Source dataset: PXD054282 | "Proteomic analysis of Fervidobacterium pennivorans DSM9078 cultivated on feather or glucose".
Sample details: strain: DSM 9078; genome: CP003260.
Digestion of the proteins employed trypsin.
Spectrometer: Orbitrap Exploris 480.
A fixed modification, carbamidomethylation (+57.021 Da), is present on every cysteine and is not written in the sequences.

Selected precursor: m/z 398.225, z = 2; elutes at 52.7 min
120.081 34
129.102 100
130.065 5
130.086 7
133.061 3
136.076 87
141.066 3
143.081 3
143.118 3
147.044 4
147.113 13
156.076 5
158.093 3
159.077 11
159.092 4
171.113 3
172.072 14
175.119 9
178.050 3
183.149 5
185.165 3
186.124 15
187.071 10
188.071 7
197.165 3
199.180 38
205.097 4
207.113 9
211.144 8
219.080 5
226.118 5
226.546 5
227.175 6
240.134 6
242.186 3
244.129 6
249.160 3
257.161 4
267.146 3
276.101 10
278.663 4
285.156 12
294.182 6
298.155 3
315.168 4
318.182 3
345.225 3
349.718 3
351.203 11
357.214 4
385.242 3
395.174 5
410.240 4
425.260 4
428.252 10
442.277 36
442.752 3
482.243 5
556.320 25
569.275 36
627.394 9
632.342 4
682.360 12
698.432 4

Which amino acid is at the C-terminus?
K = lysine.

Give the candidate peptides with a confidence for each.
LISMGFK
Match confidence: 99%

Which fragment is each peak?
120.081 -> Imm-F; 129.102 -> y1-H2O; 130.086 -> y1-NH3; 147.113 -> y1; 199.180 -> a2; 227.175 -> b2; 276.101 -> internal SMG; 294.182 -> y2; 351.203 -> y3; 482.243 -> y4; 569.275 -> y5; 682.360 -> y6